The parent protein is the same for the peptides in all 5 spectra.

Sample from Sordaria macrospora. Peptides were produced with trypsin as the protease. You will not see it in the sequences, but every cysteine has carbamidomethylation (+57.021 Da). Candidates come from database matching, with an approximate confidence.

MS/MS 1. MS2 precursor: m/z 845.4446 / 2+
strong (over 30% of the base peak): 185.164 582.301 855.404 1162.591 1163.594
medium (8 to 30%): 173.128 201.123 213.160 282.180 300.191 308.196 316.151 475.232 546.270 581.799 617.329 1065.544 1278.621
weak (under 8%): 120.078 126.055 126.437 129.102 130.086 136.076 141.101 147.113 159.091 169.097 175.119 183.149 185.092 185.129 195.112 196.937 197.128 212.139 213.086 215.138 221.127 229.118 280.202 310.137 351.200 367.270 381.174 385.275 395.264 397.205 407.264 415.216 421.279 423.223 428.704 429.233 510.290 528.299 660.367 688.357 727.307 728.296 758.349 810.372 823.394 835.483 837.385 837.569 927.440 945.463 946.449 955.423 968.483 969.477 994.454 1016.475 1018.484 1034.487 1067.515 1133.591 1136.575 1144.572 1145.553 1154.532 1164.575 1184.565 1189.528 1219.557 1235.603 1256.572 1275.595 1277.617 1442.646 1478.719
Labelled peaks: {"129.102": "y1-H2O", "130.086": "y1-NH3", "141.101": "internal AP-CO", "147.113": "y1", "169.097": "internal AP", "185.092": "internal DP-CO", "185.164": "a2", "195.112": "internal PP", "201.123": "y2-NH3", "213.086": "internal DP", "213.160": "b2", "229.118": "internal ID", "282.180": "b3-H2O", "300.191": "b3", "308.196": "internal PPL", "310.137": "internal DPP", "316.151": "internal SID", "381.174": "internal PPDA", "395.264": "b4-H2O", "423.223": "internal IDPP", "429.233": "internal ISID", "475.232": "y4", "510.290": "b5-H2O", "528.299": "b5", "546.270": "y5", "581.799": "y11++", "617.329": "internal PPLPPD", "758.349": "y7", "835.483": "b8", "837.385": "y8-H2O", "855.404": "y8", "968.483": "y9", "1065.544": "y10", "1144.572": "y11-H2O", "1145.553": "y11-NH3", "1162.591": "y11", "1163.594": "y11 isotope", "1277.617": "y12"}
Peptide: VISIDPPLPPDAPCAK
Reliability: 99%

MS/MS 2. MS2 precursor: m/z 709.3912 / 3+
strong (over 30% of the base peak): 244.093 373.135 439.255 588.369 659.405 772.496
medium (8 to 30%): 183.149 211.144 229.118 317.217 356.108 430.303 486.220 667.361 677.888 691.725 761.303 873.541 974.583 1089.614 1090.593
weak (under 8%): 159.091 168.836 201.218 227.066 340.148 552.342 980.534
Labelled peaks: {"183.149": "internal IP-CO", "211.144": "internal IP", "227.066": "b2-NH3", "229.118": "internal VE", "244.093": "b2", "317.217": "y3", "356.108": "b3-NH3", "373.135": "b3", "430.303": "y4", "439.255": "internal PLVE", "486.220": "b4", "552.342": "internal PLVEI", "588.369": "y6", "659.405": "y7", "667.361": "internal PLVEID", "772.496": "y8", "873.541": "y9", "974.583": "y10", "1089.614": "y11"}
Peptide: DQEIPLVEIDTTLAGTLGLK
Reliability: 99%

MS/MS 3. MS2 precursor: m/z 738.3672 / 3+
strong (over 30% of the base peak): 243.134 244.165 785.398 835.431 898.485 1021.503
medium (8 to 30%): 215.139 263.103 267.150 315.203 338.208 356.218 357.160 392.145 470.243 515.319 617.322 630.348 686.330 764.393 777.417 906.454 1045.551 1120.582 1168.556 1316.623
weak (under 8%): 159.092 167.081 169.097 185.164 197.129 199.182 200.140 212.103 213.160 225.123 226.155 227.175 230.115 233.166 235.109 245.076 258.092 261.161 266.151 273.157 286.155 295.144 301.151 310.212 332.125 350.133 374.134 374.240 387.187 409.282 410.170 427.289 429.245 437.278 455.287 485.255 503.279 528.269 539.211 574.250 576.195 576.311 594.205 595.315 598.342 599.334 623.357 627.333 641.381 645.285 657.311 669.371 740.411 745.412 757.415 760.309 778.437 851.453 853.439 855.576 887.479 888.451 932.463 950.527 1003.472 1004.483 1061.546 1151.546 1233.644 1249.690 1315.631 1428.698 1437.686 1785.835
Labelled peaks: {"169.097": "internal AP", "185.164": "internal VL-CO", "200.140": "internal AK", "212.103": "b3-H2O", "213.160": "internal VL", "226.155": "y2-H2O", "230.115": "b3", "233.166": "internal LF-CO", "235.109": "internal FD-CO", "244.165": "y2", "245.076": "internal DE", "258.092": "internal PC", "261.161": "internal LF", "263.103": "internal FD", "267.150": "internal FF-CO", "273.157": "a4", "295.144": "internal FF", "301.151": "b4", "315.203": "y3", "332.125": "internal FDS-H2O", "350.133": "internal FDS", "357.160": "internal PCV", "374.134": "internal FDE-H2O", "387.187": "internal DSIA", "392.145": "internal FDE", "410.170": "internal FFD", "429.245": "b5", "470.243": "internal PCVL", "485.255": "internal KPCV", "515.319": "y5", "539.211": "internal FFDE", "630.348": "y6", "686.330": "b7", "764.393": "y13++", "777.417": "y7", "785.398": "b8", "888.451": "y8-H2O", "898.485": "b9", "906.454": "y8", "1003.472": "y9-H2O", "1045.551": "b10", "1151.546": "y10-NH3", "1168.556": "y10", "1315.631": "y11", "1428.698": "y12", "1785.835": "b16"}
Peptide: ASAAKPCVLFFDEFDSIAPK
Reliability: 99%

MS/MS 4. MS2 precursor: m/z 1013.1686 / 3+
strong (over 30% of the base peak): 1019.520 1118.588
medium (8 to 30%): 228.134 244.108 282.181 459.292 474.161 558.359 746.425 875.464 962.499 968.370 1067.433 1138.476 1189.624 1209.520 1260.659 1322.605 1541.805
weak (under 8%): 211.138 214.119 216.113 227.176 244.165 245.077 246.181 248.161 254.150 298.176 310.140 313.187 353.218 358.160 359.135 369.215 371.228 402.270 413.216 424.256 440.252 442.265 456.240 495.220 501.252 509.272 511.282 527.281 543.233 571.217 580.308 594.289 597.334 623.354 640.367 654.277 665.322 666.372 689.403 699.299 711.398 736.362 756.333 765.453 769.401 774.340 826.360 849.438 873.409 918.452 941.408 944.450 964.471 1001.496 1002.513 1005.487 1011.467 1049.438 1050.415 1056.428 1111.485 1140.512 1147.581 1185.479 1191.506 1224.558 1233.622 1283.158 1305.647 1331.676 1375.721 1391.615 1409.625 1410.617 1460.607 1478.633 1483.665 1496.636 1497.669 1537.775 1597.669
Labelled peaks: {"214.119": "internal AAA", "216.113": "a2", "228.134": "internal QV", "244.108": "b2", "246.181": "y2", "282.181": "internal PLA", "298.176": "internal SPL", "310.140": "internal DPP", "313.187": "internal AAAV", "353.218": "internal PLAA", "359.135": "b3", "369.215": "internal SPLA", "402.270": "y4", "424.256": "internal PLAAA", "442.265": "y5-NH3", "459.292": "y5", "474.161": "b4", "495.220": "internal PPDGQ", "501.252": "y11-H2O++", "558.359": "y6", "571.217": "b5", "594.289": "internal PPDGQV", "689.403": "y7", "746.425": "y8", "849.438": "y19-H2O++", "875.464": "y9", "962.499": "y10", "968.370": "b9", "1001.496": "y11-H2O", "1019.520": "y11", "1049.438": "b10-H2O", "1050.415": "b10-NH3", "1067.433": "b10", "1118.588": "y12", "1138.476": "b11", "1189.624": "y13", "1191.506": "b12-H2O", "1209.520": "b12", "1260.659": "y14", "1322.605": "b13", "1391.615": "b14-H2O", "1409.625": "b14", "1410.617": "b14 isotope", "1478.633": "b15-H2O"}
Peptide: GWDDPPDGQVAALSSPLAAAVGSEGMVGGVVK
Reliability: 99%

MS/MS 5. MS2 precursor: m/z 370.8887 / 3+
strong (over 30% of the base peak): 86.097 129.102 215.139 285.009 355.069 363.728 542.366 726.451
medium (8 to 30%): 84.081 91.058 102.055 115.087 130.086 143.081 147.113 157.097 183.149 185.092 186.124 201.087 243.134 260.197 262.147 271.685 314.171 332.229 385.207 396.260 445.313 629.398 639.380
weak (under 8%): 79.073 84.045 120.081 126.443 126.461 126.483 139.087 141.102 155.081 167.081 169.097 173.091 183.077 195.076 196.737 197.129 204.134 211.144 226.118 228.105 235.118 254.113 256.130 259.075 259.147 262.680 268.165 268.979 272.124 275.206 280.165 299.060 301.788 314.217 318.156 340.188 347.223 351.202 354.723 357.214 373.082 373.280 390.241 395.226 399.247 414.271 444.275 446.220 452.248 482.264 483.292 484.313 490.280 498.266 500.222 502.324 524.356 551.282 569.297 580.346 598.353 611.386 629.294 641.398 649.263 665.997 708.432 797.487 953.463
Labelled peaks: {"84.045": "imm(E-H2O)", "84.081": "imm(K-NH3)", "86.097": "imm(L/I)", "102.055": "imm(E)", "115.087": "internal AA-CO", "129.102": "y1-H2O", "130.086": "y1-NH3", "141.102": "internal AP-CO", "143.081": "internal AA", "147.113": "y1", "157.097": "internal PS-CO", "167.081": "internal PS-H2O", "169.097": "internal AP", "173.091": "internal EA-CO", "183.077": "internal EA-H2O", "183.149": "internal PL-CO", "185.092": "internal PS", "186.124": "internal GK", "201.087": "internal EA", "211.144": "internal PL", "215.139": "a2", "243.134": "b2", "254.113": "internal EAA-H2O", "256.130": "internal APS", "268.165": "internal PLG", "271.685": "y5++", "272.124": "internal EAA", "275.206": "y2", "314.171": "b3", "314.217": "y3-H2O", "332.229": "y3", "354.723": "y7-H2O++", "357.214": "a4", "363.728": "y7++", "385.207": "b4", "390.241": "y8-H2O++", "395.226": "internal PSPL", "396.260": "internal PLGK", "399.247": "y8++", "445.313": "y4", "452.248": "internal PSPLG", "482.264": "b5", "490.280": "y10-H2O++", "542.366": "y5", "551.282": "b6-H2O", "569.297": "b6", "580.346": "internal PSPLGK", "611.386": "y6-H2O", "629.398": "y6", "708.432": "y7-H2O", "726.451": "y7", "797.487": "y8"}
Peptide: LEAAPSPLGKK
Reliability: 99%

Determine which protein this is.
Peroxisomal ATPase PEX1 (SMACR_08047, A0A8S8ZSN9).

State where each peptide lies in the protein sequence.
DQEIPLVEIDTTLAGTLGLK (103-122), VISIDPPLPPDAPCAK (203-218), GWDDPPDGQVAALSSPLAAAVGSEGMVGGVVK (352-383), LEAAPSPLGKK (384-394), ASAAKPCVLFFDEFDSIAPK (944-963).

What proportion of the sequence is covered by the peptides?
Sequence coverage: 99/1253 residues, 8%.